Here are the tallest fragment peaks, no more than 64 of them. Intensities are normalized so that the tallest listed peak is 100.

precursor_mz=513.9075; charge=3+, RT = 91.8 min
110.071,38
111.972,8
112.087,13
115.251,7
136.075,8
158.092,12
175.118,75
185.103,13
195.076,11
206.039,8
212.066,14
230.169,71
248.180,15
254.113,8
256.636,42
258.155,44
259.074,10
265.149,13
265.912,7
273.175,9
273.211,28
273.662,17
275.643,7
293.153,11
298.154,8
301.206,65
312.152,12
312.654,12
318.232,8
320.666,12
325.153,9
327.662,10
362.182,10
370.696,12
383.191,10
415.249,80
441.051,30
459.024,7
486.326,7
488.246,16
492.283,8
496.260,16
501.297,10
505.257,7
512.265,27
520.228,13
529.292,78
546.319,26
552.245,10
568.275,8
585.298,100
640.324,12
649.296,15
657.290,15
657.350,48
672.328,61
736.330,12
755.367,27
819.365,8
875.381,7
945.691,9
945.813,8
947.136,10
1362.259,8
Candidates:
* (tmt)-ANNQM(ox)SPTEM(ox)R (confidence 0.99)
Formula: C57[13C]4H103N18[15N]O23S2
Calculated mass: 1538.7020 Da
Mass error: -0.9 ppm
Matched intensity: 60%
Cleavages seen: 8 of 10
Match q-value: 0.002
Fragment matches: 175.118 y1; 552.245 y4; 649.296 y5; 325.153 y5(2+); 736.330 y6; 301.206 b1; 415.249 b2; 529.292 b3; 657.350 b4; 158.092 y1-17; 258.155 y2-64; 488.246 y4-64; 585.298 y5-64; 293.153 y5-64(2+); 672.328 y6-64; 819.365 y7-64; 512.265 b3-17; 640.324 b4-17; 273.211 a1; 501.297 a3; 112.087 imm. R-17; 230.169 tag ion

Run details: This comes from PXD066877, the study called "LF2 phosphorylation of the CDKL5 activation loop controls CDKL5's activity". The sample under study is from Chlamydomonas reinhardtii. Experimental condition: method: TMT 6-plex, Q Exactive Plus. The protease used was trypsin. Acquired with HCD fragmentation.